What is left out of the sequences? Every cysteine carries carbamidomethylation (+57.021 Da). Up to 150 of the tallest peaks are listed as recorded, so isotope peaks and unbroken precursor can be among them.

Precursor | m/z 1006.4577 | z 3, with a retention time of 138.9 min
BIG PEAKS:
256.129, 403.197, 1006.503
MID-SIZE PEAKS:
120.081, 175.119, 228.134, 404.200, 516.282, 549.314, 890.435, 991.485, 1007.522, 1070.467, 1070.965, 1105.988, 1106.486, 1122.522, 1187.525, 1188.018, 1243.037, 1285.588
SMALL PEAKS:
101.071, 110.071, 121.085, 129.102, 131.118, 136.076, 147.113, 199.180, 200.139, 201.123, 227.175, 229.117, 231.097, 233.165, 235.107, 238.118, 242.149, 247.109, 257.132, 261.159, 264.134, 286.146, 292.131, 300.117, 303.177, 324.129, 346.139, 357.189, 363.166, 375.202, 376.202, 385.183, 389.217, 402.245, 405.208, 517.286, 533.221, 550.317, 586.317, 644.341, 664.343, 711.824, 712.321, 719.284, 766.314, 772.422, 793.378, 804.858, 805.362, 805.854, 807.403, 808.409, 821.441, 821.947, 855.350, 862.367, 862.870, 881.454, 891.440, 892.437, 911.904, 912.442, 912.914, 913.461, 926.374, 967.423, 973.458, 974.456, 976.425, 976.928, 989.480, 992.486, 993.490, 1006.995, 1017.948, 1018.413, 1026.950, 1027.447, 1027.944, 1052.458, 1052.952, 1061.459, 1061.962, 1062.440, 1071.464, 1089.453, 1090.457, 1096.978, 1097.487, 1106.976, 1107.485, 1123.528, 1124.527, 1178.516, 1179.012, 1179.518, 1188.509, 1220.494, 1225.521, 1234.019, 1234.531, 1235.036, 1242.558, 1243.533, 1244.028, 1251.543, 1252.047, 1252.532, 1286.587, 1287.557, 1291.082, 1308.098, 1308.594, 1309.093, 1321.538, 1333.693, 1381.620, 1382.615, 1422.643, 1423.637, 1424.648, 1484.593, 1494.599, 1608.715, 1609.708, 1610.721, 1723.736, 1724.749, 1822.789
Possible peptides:
1. [Formyl]-NIFLQYASTEVDGEHYMTPEDFVQR: very likely, 90%
Calculated mass: 3016.3549 Da
Precursor mass error: -1.2 ppm
Matched intensity: 80%
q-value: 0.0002
Neutral mass: 3016.351 Da
Residues the ladder does not order: N1-I2, G13-E14
Assignments: 403.197 is b3 | 256.129 is b2 | 120.081 is imm F | 890.435 is y7 | 516.282 is b4 | 549.314 is y4 | 228.134 is a2 | 1188.018 is y20++ iso1 | 1106.486 is y19++ iso1 | 1105.988 is y19++ | 1122.522 is y9 | 1187.525 is y20++ | 991.485 is y8 | 1070.965 is y18++ iso1 | 1285.588 is y10 | 1070.467 is y18++ | 1243.037 is y21-NH3++ | 404.200 is b3 iso1 | 175.119 is y1 | 1243.533 is y21-NH3++ iso1 | 891.440 is y7 iso1 | 375.202 is a3 | 1188.509 is y20++ iso2 | 1422.643 is y11 | 807.403 is b6 | 1286.587 is y10 iso1 | 1123.528 is y9 iso1 | 1071.464 is y18++ iso2 | 1252.047 is y21++ iso1 | 1608.715 is y13 | 1251.543 is y21++ | 1308.594 is y22++ iso1 | 242.149 is int. LQ | 389.217 is int. FLQ | 992.486 is y8 iso1 | 261.159 is int. IF | 804.858 is y13++ | 257.132 is b2 iso1 | 233.165 is int. IF-CO | 1423.637 is y11 iso1 | 1244.028 is y21-NH3++ iso2 | 664.343 is y5 | 136.076 is imm Y | 1026.950 is y17++ | 517.286 is b4 iso1 | 911.904 is y15++ | 805.362 is y13++ iso1 | 1308.098 is y22++ | 550.317 is y4 iso1 | 1027.447 is y17++ iso1 | 1609.708 is y13 iso1 | 976.425 is y16++ | 1723.736 is y14 | 110.071 is imm H | 711.824 is y11++ | 1309.093 is y22++ iso2 | 644.341 is b5 | 1061.459 is y18-H2O++ | 976.928 is y16++ iso1 | 862.367 is y14++ | 1027.944 is y17++ iso2 | 1724.749 is y14 iso1 | 1097.487 is y19-H2O++ iso1 | 303.177 is y2 | 862.870 is y14++ iso1 | 808.409 is b6 iso1 | 1096.978 is y19-H2O++ | 101.071 is imm Q | 402.245 is y3 | 712.321 is y11++ iso1 | 1381.620 is y23++ | 385.183 is b3-H2O | 292.131 is int. QY | 1061.962 is y18-H2O++ iso1 | 363.166 is int. QYA | 238.118 is b2-H2O | 892.437 is y7 iso2 | 1822.789 is y15 | 967.423 is y16-H2O++ | 264.134 is int. QY-CO | 1124.527 is y9 iso2 | 201.123 is int. EV-CO | 324.129 is int. GEH | 1424.648 is y11 iso2 | 121.085 is imm F iso1 | 793.378 is y6 | 286.146 is y2-NH3 | 376.202 is a3 iso1 | 993.490 is y8 iso2 | 1610.721 is y13 iso2 | 231.097 is int. TE | 229.117 is int. EV | 533.221 is int. HYMT | 1017.948 is y17-H2O++ | 235.107 is int. YA

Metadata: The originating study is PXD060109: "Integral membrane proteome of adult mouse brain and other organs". Organism(s): Mus musculus. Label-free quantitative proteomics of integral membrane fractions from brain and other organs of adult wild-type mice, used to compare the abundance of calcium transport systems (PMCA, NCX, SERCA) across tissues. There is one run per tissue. Experimental condition: genotype: wild type; material: skeletal muscle; extract: integral membrane fraction (carbonate-extracted); time: adult. The proteins were cleaved with trypsin.